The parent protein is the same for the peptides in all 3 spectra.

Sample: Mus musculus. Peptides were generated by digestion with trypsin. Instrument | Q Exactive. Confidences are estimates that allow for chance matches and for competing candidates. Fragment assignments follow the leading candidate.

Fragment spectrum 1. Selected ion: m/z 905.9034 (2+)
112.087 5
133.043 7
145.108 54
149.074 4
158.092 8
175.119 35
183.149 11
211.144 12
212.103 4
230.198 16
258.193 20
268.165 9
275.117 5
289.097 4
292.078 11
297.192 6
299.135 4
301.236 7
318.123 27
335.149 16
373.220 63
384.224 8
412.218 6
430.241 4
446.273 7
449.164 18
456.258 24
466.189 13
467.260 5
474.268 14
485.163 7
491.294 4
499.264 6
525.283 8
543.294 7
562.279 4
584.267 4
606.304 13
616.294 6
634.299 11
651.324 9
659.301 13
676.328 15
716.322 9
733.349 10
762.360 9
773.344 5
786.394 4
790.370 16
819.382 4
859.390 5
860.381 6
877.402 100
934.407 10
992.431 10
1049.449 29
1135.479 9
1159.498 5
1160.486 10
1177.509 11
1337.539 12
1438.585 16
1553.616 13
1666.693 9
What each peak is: y1 (175.119), y2 (335.149), y3 (466.189), y5 (676.328), y6 (733.349), y7 (790.370), y8 (877.402), y9 (992.431), y10 (1049.449), y11 (1177.509), y12 (1337.539), y13 (1438.585), y14 (1553.616), b1 (258.193), b2 (373.220), b3 (474.268), b4 (634.299), b5 (762.360), b6 (819.382), b7 (934.407), b10 (1135.479), y1-NH3 (158.092), y2-NH3 (318.123), y3-NH3 (449.164), y5-NH3 (659.301), y6-NH3 (716.322), y7-NH3 (773.344), y8-H2O (859.390), y8-NH3 (860.381), y11-H2O (1159.498), y11-NH3 (1160.486), b3-H2O (456.258), b4-H2O (616.294), a1 (230.198), a3 (446.273), a4 (606.304), PL-CO internal (183.149), PL internal (211.144), GGP internal (212.103), GPL internal (268.165), C(cam)Q internal (289.097), MC(cam) internal (292.078), SGGP internal (299.135), imm. R-NH3 (112.087), imm. C(cam) (133.043), cleaved tag (145.108)
Plausible peptides:
- (itraq4)-IDTC(cam)QGDSGGPLMC(cam)R 99%

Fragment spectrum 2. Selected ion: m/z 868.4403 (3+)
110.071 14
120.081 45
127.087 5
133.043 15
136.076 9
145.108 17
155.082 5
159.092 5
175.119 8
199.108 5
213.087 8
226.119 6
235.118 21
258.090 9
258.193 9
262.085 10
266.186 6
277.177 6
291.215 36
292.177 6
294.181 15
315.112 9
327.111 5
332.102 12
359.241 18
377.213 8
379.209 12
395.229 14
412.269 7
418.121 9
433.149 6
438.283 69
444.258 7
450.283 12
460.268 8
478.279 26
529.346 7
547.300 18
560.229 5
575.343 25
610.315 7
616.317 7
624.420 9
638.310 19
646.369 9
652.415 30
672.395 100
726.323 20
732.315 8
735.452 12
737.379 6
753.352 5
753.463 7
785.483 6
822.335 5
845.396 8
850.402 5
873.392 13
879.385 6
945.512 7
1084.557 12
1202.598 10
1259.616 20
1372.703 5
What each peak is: y1 (291.215), y2 (438.283), y3 (575.343), y4 (672.395), y5 (785.483), y6 (945.512), y8 (1202.598), y9 (1259.616), y10 (1372.703), b1 (258.193), b2 (359.241), b5 (652.415), b6 (753.463), b9 (1084.557), b6-H2O (735.452), a5 (624.420), GP-CO internal (127.087), GP internal (155.082), TP internal (199.108), PH internal (235.118), PC(cam) internal (258.090), TC(cam) internal (262.085), PPV internal (294.181), GPC(cam) internal (315.112), C(cam)GN internal (332.102), TPPV internal (395.229), PC(cam)C(cam) internal (418.121), TC(cam)GN internal (433.149), imm. H (110.071), imm. F (120.081), imm. C(cam) (133.043), cleaved tag (145.108)
Plausible peptides:
- (itraq4)-ITPPVTC(cam)GNFIGPC(cam)C(cam)LPHFK(itraq4) 99%

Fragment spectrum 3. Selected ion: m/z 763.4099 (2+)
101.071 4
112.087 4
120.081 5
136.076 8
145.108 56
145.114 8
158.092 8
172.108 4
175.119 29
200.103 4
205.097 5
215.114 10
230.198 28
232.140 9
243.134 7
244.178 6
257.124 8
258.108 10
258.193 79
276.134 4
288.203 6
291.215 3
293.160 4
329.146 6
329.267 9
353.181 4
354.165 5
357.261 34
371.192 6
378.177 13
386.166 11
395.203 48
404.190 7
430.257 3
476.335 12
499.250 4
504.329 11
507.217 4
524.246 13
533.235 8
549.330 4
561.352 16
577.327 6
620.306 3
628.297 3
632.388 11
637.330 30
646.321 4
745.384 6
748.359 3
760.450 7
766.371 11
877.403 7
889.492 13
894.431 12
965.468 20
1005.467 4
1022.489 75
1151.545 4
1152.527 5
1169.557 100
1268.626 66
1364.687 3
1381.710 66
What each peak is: y1 (175.119), y2 (232.140), y3 (395.203), y4 (524.246), y5 (637.330), y6 (766.371), y7 (894.431), y8 (965.468), y9 (1022.489), y10 (1169.557), y11 (1268.626), b1 (258.193), b2 (357.261), b3 (504.329), b4 (561.352), b5 (632.388), b6 (760.450), b7 (889.492), y1-NH3 (158.092), y2-NH3 (215.114), y3-NH3 (378.177), y4-NH3 (507.217), y5-NH3 (620.306), y6-H2O (748.359), y7-NH3 (877.403), y9-NH3 (1005.467), y10-H2O (1151.545), y10-NH3 (1152.527), a1 (230.198), a2 (329.267), a3 (476.335), AQ-CO internal (172.108), AQ internal (200.103), FG internal (205.097), EI internal (243.134), GAQ internal (257.124), QE internal (258.108), FGA internal (276.134), AQE internal (329.146), QEI-H2O internal (353.181), QEI internal (371.192), GAQE internal (386.166), FGAQ internal (404.190), imm. Q (101.071), imm. R-NH3 (112.087), imm. F (120.081), imm. Y (136.076), cleaved tag (145.108)
Plausible peptides:
- (itraq4)-LVFGAQEIEYGR 99%

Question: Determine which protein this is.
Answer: Acrosin (Acr, P23578).

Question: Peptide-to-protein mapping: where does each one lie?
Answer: LVFGAQEIEYGR (102-113), ITPPVTCGNFIGPCCLPHFK (149-168), IDTCQGDSGGPLMCR (234-248).

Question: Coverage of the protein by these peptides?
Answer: 11% of the protein: 47 of 436 residues.